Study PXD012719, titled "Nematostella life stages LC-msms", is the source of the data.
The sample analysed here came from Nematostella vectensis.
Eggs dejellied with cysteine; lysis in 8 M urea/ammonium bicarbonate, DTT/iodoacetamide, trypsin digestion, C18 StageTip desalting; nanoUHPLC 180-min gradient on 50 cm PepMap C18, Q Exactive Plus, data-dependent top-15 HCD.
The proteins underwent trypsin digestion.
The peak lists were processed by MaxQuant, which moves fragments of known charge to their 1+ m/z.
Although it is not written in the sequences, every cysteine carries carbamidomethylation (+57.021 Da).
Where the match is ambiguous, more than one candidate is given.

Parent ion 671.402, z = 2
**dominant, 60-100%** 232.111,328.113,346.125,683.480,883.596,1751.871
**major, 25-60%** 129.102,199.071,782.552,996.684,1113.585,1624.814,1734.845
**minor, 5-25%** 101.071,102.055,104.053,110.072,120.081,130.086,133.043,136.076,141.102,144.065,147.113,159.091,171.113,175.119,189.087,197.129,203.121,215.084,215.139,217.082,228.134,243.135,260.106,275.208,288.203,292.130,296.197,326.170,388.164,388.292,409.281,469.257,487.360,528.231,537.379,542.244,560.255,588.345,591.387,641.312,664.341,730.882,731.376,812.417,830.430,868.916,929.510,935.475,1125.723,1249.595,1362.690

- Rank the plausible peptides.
  DTEITVPVVLKK
Probability correct: 0.99
Also possible: n/a

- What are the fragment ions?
  102.055 → immonium E
129.102 → y1-H2O
130.086 → y1-NH3
147.113 → y1
189.087 → a2
197.129 → int VP
199.071 → b2-H2O
215.139 → int IT
217.082 → b2
243.135 → int EI
275.208 → y2
296.197 → int VPV
328.113 → b3-H2O
346.125 → b3
388.292 → y3
409.281 → int PVVL
487.360 → y4
537.379 → int PVVLK
542.244 → b5-H2O
560.255 → b5
641.312 → b6-H2O
683.480 → y6
782.552 → y7
883.596 → y8
996.684 → y9
1125.723 → y10

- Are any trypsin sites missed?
  Yes, 1; the enzyme did not cut after K11.

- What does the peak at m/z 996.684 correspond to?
  For m/z 996.684, the assignment is y9: the last 9 residues (ITVPVVLKK), charge 1+.

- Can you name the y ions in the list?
  y1, y2, y3, y4, y6, y7, y8, y9 and y10.